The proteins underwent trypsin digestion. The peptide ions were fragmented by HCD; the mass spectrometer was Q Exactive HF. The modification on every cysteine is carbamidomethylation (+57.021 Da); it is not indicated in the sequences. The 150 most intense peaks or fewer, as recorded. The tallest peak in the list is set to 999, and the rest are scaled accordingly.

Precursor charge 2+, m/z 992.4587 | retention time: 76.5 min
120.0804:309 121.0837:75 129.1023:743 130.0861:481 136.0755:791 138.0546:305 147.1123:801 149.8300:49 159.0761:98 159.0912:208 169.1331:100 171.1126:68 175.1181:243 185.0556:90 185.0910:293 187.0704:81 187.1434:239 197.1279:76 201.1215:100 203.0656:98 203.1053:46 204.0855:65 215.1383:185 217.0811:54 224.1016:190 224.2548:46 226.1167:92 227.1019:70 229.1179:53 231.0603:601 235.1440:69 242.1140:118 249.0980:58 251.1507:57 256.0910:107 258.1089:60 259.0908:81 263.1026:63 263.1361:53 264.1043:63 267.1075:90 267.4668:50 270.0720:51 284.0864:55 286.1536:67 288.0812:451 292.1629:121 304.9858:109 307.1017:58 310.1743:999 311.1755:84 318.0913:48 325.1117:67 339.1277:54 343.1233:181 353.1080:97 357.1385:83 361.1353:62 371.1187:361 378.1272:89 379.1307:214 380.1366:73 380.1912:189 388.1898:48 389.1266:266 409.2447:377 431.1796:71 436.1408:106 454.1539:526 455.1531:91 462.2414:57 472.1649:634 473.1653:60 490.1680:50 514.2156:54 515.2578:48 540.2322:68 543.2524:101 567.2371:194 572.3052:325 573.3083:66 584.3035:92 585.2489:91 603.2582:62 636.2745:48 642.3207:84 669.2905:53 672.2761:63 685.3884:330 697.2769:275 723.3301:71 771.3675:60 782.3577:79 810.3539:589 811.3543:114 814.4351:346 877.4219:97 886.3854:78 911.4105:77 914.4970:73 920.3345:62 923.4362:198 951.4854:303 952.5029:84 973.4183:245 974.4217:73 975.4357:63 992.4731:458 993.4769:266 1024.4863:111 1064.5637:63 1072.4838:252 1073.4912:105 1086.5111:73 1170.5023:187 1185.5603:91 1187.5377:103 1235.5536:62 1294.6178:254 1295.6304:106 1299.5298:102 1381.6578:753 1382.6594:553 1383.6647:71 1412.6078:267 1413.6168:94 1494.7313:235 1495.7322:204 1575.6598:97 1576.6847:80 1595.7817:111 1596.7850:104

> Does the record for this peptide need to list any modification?
No, none to report.

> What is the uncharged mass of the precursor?
Evaluating 2 × (m/z − 1.00728) gives 1982.903 Da.

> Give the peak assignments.
147.1123 [y1], 310.1743 [y2], 409.2447 [y3], 572.3052 [y4], 685.3884 [y5], 814.4351 [y6], 951.4854 [y7], 1064.5637 [y8], 1294.6178 [y10], 1381.6578 [y11], 1494.7313 [y12], 1595.7817 [y13], 877.4219 [y15^2+], 231.0603 [b2], 288.0812 [b3], 389.1266 [b4], 490.1680 [b5], 603.2582 [b6], 920.3345 [b9], 1170.5023 [b11], 1299.5298 [b12], 1412.6078 [b13], 1575.6598 [b14], 129.1023 [y1-H2O], 130.0861 [y1-NH3], 292.1629 [y2-H2O], 270.0720 [b3-H2O], 371.1187 [b4-H2O], 472.1649 [b5-H2O], 585.2489 [b6-H2O], 672.2761 [b7-H2O], 203.0656 [a2], 361.1353 [a4], 159.0761 [int. GT], 187.1434 [int. TL-CO], 197.1279 [int. TL-H2O], 201.1215 [int. LS], 215.1383 [int. TL], 229.1179 [int. DI], 235.1440 [int. YV-CO], 249.0980 [int. HE-H2O], 251.1507 [int. IH], 263.1361 [int. YV], 267.1075 [int. HE], 318.0913 [int. SDD], 380.1912 [int. IHE], 543.2524 [int. HELY], 136.0755 [Imm-Y], 311.1755 [y2 13C], 473.1653 [b5-H2O 13C], 573.3083 [y4 13C], 1295.6304 [y10 13C], 1382.6594 [y11 13C], 1383.6647 [y11 13C2], 1413.6168 [b13 13C], 1495.7322 [y12 13C], 1596.7850 [y13 13C]

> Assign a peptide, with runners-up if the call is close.
DDGTTLSDDIHELYVYK 0.99

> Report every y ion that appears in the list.
y1, y2, y3, y4, y5, y6, y7, y8, y10, y11, y12, y13 and y15.

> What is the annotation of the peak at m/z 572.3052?
m/z 572.3052 corresponds to y4, i.e. the last 4 residues (YVYK), charge 1+.

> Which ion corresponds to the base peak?
That peak, m/z 310.1743, is y2: the last 2 residues (YK), charge 1+.

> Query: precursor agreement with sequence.
Calculated m/z: 992.4627; error: -4.1 ppm.